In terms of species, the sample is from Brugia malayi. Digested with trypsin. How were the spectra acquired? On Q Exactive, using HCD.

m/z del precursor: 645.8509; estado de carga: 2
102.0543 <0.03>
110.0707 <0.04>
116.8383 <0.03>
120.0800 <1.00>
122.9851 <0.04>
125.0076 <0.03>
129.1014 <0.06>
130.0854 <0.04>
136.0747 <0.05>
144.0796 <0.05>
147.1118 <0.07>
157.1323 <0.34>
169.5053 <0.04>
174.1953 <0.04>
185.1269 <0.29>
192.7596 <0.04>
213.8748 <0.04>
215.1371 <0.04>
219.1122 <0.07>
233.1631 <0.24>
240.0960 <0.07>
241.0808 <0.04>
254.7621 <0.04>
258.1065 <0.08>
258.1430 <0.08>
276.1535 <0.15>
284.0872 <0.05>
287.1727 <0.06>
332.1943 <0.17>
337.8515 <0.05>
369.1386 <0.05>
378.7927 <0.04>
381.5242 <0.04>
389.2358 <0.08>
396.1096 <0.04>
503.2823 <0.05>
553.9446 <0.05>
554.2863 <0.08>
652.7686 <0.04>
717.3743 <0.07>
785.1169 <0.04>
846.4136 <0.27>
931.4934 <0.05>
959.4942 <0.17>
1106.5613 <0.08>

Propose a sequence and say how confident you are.
IAFIEQEAIEK
Match probability: 99%
Also possible: -

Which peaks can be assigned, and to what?
102.0543 E immonium, 120.0800 F immonium, 129.1014 y1-H2O, 130.0854 y1-NH3, 147.1118 y1, 157.1323 a2, 185.1269 b2, 219.1122 internal AF, 240.0960 internal EQ-H2O, 258.1065 internal EQ, 258.1430 y2-H2O, 276.1535 y2, 332.1943 b3, 389.2358 y3, 717.3743 y6, 846.4136 y7, 959.4942 y8, 1106.5613 y9

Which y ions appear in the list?
y1, y2, y3, y6, y7, y8 and y9.

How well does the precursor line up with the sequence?
With a calculated m/z of 645.8506, the error comes to +0.4 ppm.